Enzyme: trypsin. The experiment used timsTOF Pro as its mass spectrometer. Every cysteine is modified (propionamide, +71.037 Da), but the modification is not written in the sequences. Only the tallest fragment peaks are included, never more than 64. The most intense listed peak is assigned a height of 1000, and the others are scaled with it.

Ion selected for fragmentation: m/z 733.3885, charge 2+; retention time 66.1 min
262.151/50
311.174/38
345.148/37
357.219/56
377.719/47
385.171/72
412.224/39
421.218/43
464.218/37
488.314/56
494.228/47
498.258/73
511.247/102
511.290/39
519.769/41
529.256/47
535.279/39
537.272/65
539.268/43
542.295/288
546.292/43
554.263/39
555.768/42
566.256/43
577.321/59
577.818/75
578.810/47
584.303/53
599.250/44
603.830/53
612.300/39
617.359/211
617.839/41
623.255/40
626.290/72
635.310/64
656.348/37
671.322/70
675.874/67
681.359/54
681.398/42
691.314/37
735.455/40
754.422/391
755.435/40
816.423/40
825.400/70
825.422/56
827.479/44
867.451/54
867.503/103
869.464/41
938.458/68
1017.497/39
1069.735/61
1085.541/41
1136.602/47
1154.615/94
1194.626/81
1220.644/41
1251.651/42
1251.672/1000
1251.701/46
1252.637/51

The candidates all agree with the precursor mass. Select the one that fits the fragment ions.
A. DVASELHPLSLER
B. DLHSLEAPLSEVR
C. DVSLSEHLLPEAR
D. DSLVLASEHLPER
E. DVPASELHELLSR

Best fit: E
Matching b and y ions: 3 for A, 1 for B, 3 for C, 2 for D and 11 for E.

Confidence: 99%
Peak assignments:
| m/z | ion |
|---|---|
| 262.151 | y2 |
| 488.314 | y4 |
| 617.359 | y5 |
| 754.422 | y6 |
| 377.719 | y6^2 |
| 867.503 | y7 |
| 542.295 | y9^2 |
| 1154.615 | y10 |
| 577.818 | y10^2 |
| 1251.672 | y11 |
| 675.874 | y12^2 |
| 357.219 | y3-H2O |
| 1136.602 | y10-H2O |
| 537.272 | b10-H2O^2 |
| 385.171 | int PASE |
| 498.258 | int PASEL |